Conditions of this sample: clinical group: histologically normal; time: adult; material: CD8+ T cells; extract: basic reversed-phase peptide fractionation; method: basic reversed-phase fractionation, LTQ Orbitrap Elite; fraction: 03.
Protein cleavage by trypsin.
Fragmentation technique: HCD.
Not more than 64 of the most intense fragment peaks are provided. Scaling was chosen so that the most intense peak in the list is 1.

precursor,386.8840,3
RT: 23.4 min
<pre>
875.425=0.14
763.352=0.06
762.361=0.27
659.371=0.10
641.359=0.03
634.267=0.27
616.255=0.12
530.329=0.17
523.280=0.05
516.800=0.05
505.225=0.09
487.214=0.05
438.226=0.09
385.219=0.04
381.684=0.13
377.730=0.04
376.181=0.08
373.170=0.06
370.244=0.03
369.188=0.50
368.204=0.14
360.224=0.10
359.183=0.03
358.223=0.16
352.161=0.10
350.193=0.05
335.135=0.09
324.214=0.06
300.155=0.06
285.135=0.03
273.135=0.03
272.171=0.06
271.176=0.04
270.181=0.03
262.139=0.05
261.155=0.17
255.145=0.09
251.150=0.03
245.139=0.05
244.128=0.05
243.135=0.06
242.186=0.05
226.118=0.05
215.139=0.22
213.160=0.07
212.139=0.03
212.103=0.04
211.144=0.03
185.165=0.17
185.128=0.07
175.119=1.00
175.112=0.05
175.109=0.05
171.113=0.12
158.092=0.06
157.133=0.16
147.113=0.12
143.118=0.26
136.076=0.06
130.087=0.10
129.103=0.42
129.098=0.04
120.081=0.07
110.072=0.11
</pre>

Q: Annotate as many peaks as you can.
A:
129.103	y1-H2O
762.361	y6
634.267	y5
157.133	a2
381.684	y6²⁺
147.113	y1
616.255	y5-H2O
130.087	y1-NH3
438.226	y7²⁺
505.225	y4
376.181	y3
185.128	b2
373.170	y6-NH3²⁺
487.214	y4-H2O
244.128	y2-H2O
262.139	y2
523.280	y9²⁺

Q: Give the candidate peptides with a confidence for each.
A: LAVLKEENDK
Conf.: very strong